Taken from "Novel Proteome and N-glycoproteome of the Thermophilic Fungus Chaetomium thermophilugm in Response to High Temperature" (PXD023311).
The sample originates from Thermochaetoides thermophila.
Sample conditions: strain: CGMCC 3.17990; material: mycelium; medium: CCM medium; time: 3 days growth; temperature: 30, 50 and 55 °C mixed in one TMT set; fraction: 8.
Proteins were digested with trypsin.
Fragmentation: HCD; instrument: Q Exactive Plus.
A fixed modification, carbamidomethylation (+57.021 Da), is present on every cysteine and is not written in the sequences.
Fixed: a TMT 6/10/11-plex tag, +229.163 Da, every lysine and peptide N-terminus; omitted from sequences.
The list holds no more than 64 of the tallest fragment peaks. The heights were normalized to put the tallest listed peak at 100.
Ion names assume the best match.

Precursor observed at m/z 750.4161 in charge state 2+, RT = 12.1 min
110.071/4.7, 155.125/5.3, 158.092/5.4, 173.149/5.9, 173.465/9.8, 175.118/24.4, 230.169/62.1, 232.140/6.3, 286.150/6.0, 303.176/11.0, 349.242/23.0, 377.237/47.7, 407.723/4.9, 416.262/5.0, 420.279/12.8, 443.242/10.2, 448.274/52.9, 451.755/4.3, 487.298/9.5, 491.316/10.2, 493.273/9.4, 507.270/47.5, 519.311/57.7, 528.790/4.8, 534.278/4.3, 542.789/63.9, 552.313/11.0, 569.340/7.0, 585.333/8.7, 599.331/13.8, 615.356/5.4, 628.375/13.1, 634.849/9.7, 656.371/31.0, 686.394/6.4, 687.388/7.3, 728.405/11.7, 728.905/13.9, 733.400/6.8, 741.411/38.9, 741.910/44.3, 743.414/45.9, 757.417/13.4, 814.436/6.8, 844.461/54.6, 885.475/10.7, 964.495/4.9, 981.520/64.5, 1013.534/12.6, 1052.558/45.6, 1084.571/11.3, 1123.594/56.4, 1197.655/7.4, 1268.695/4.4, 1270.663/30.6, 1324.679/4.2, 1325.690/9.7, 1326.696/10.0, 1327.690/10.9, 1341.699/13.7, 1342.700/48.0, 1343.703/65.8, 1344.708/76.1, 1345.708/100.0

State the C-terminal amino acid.
R, that is, arginine.

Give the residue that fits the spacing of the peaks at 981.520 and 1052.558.
Spacing 71.038 -> alanine (A), residue mass 71.037.

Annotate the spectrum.
175.118 → y1 +R
232.140 → y2 +G
303.176 → y3 +A
416.262 → y4 +I
487.298 → y5 +A
615.356 → y6 +Q
686.394 → y7 +A
743.414 → y8 +G
844.461 → y9 +T
981.520 → y10 +H
1052.558 → y11 +A
1123.594 → y12 +A
377.237 → b1 +F
448.274 → b2 +A
519.311 → b3 +A
656.371 → b4 +H
757.417 → b5 +T
814.436 → b6 +G
407.723 → b6(2+)
885.475 → b7 +A
443.242 → b7(2+)
1013.534 → b8 +Q
507.270 → b8(2+)
1084.571 → b9 +A
542.789 → b9(2+)
1197.655 → b10 +I
599.331 → b10(2+)
1268.695 → b11 +A
634.849 → b11(2+)
158.092 → y1-NH3
286.150 → y3-NH3
964.495 → y10-NH3
534.278 → b9-NH3(2+)
349.242 → a1
420.279 → a2
491.316 → a3
628.375 → a4
741.411 → precursor-H2O(2+)
110.071 → imm. H
230.169 → tag ion
741.910 → precursor-H2O(2+) iso1

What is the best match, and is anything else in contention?
1. FAAHTGAQAIAGR 0.99

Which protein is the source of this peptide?
Small ribosomal subunit protein uS2 (RPS0, G0RYF9, Chaetomium thermophilum), residues 92 to 104.

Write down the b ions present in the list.
b1, b2, b3, b4, b5, b6, b7, b8, b9, b10 and b11.